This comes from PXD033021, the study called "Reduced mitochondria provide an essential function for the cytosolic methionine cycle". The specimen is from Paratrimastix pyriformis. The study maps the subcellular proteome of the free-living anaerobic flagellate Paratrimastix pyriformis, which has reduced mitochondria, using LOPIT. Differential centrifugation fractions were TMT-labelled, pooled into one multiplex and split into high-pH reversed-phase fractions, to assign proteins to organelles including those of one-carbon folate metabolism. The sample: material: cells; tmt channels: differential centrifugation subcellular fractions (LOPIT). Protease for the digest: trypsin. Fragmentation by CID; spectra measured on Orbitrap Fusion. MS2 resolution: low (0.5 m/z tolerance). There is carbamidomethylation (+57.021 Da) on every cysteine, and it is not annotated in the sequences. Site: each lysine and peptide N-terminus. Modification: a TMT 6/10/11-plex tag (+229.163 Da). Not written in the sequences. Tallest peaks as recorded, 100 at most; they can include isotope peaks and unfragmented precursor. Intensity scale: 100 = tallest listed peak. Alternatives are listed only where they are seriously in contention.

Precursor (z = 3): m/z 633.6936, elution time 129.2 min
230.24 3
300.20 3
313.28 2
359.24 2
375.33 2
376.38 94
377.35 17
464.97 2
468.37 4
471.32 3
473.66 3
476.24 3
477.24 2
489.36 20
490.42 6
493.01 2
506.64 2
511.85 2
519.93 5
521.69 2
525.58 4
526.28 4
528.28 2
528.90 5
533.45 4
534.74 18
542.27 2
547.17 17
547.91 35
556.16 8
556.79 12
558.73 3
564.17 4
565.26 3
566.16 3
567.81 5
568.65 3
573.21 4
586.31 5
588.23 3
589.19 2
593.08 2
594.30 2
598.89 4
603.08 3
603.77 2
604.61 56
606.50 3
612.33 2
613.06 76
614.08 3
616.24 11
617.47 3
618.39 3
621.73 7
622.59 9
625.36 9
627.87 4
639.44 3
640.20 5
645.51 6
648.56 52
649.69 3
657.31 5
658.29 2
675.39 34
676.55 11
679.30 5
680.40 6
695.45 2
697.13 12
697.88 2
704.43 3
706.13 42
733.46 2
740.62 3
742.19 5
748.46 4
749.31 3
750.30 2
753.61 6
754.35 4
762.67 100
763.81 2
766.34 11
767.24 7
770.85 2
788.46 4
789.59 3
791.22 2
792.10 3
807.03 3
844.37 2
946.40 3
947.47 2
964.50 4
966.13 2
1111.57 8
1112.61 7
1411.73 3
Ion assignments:
376.38 y1 +K
489.36 y2 +L
604.61 y3 +D
675.39 y4 +A
788.46 y5 +L
468.37 y6²⁺ +F
679.30 b4
766.34 b5 +S
964.50 b7 +PT
1111.57 b8 +F
556.16 b8²⁺
613.06 b9²⁺ +L
648.56 b10²⁺ +A
706.13 b11²⁺ +D
762.67 b12²⁺ +L
697.13 b11-H2O²⁺
547.17 b3-H2O or b8-H2O²⁺
377.35 y1+i
490.42 y2+i
676.55 y4+i
767.24 b5+i
Rank 1: TSFNSPTFLADLK (almost certain)
Modified residues: only the fixed ones
Elemental formula: C82[13C]8H141N17[15N]2O25
Intensity explained: 64%
Cleavages seen: 8 of 12
Measured neutral mass: 1898.059 Da
Residues whose order the peaks leave open: T1-N4, P6-T7